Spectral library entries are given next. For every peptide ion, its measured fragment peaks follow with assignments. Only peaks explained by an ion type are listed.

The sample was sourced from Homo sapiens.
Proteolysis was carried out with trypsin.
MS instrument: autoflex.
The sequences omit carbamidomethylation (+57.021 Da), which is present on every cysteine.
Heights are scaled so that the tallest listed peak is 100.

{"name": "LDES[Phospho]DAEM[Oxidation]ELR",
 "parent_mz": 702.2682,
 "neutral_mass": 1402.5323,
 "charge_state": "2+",
 "productMz": [288.201,417.243,539.228,539.730,542.210,564.279,588.217,596.742,613.242,640.184,645.730,646.237,653.286,653.785,693.323,742.285,764.354,815.386,879.386,889.329,1046.382,1077.447],
 "intensity": [14,19,20,20,18,34,16,37,13,25,9,10,83,100,35,11,58,7,18,7,27,14],
 "annotation": ["y2","y3","y9-H3PO4(2+)","y9-H3PO4(2+) 13C","b5-H3PO4","y4","y9(2+)","y10-H3PO4(2+)","b6-H3PO4","b5","y10(2+)","y10(2+) 13C","precursor-H3PO4(2+)","precursor-H3PO4(2+) 13C","y5","b7-H3PO4","y6","y7-CH4SO","y7","b8-H3PO4","y8","y9-H3PO4"]}
Confidence: 99%